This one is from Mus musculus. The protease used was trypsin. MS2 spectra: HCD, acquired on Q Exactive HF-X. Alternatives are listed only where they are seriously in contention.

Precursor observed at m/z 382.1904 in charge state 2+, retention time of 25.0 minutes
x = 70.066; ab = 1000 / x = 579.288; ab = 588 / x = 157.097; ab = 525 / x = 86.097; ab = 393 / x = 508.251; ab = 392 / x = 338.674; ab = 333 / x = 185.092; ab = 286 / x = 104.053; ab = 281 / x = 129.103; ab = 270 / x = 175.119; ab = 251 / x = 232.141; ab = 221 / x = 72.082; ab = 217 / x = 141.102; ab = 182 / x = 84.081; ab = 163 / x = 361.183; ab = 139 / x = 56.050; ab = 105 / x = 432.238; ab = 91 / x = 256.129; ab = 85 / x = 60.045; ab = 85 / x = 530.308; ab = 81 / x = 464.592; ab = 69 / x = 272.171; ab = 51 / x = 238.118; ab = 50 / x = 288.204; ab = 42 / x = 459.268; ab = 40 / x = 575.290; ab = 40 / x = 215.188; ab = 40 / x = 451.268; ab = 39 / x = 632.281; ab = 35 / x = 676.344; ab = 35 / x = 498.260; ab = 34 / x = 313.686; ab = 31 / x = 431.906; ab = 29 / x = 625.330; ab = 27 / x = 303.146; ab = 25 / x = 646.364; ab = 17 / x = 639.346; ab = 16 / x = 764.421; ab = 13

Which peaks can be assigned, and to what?
175.119 y1 +R | 232.141 y2 +G | 361.183 y3 +E | 508.251 y4 +F | 579.288 y5 +A | 676.344 y6 +P | 338.674 y6++ | 185.092 b2 +SP | 256.129 b3 +A | 238.118 b3-H2O | 60.045 a1 | 157.097 a2 | 70.066 P immonium

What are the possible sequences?
SPAFEGR (prob. 0.99)

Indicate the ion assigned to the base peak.
Peak m/z 70.066 -> P immonium: the immonium ion of proline.

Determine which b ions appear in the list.
b2 and b3.